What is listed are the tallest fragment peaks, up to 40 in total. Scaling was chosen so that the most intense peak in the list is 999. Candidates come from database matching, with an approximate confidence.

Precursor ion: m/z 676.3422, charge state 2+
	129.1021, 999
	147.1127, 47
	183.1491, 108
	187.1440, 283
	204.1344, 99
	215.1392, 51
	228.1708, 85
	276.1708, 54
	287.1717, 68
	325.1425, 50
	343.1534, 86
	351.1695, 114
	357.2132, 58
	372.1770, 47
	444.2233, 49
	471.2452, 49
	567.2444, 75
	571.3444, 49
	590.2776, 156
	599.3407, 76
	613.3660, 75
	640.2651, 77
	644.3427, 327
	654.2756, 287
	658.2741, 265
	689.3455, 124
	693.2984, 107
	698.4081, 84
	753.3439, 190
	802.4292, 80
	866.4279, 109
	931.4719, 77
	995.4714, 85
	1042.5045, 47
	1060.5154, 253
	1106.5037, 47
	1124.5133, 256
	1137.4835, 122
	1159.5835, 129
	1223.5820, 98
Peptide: KVEELVSSEM[Oxidation]GK
Certainty: 99%
Calculated mass: 1350.6701 Da
Explained intensity: 75%
Cleavages seen: 10 of 11
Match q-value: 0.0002
Neutral mass: 1350.670 Da
Residues whose order the peaks leave open: S8-E9
Ions assigned: 129.1021 [y1-H2O]; 644.3427 [precursor-CH4SO 2+]; 654.2756 [y6]; 1124.5133 [y10]; 1060.5154 [y10-CH4SO]; 753.3439 [y7]; 590.2776 [y6-CH4SO]; 1159.5835 [y11-CH4SO]; 689.3455 [y7-CH4SO]; 351.1695 [y3]; 866.4279 [y8]; 204.1344 [y2]; 1223.5820 [y11]; 228.1708 [b2]; 995.4714 [y9]; 698.4081 [b6]; 802.4292 [y8-CH4SO]; 931.4719 [y9-CH4SO]; 599.3407 [b5]; 567.2444 [y5]; 287.1717 [y3-CH4SO]; 357.2132 [b3]; 571.3444 [a5]; 471.2452 [internal VEEL]; 372.1770 [internal EEL]; 147.1127 [y1]; 1106.5037 [y10-H2O]

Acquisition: Cleaved with trypsin. How were the spectra acquired? On Orbitrap Exploris 480, using HCD.